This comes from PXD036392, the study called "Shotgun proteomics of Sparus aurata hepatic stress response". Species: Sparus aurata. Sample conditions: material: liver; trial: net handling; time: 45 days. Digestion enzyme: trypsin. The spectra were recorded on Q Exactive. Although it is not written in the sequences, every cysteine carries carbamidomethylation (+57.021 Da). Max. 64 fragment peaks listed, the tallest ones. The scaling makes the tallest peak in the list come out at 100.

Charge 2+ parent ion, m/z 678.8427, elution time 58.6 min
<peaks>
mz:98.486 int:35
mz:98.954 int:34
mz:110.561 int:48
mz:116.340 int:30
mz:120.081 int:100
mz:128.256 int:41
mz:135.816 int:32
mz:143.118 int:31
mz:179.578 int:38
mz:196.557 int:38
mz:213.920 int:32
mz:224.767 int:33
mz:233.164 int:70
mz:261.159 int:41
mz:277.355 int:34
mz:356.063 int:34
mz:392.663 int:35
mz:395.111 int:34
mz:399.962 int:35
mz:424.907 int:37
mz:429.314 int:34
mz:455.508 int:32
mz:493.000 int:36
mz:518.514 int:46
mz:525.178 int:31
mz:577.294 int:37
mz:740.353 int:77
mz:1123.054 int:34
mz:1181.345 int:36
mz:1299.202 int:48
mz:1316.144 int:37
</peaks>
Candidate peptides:
- FLEQVYGQSASK, probability 0.90
Precursor error: -0.9 ppm
Intensity explained: 26%
Cleavages seen: 3 of 11
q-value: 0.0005
Protein: Solute carrier organic anion transporter family member (LOC115595510, A0A671Y4N4)
Protein positions: 361-372
Taxon: Sparus aurata
Measured neutral mass: 1355.671 Da
Stretches of unproven order: F1-L2, E3-V5, G7-K12
What each peak is: imm(F) at 120.081, a2 at 233.164, b2 at 261.159, y6 at 577.294, y7 at 740.353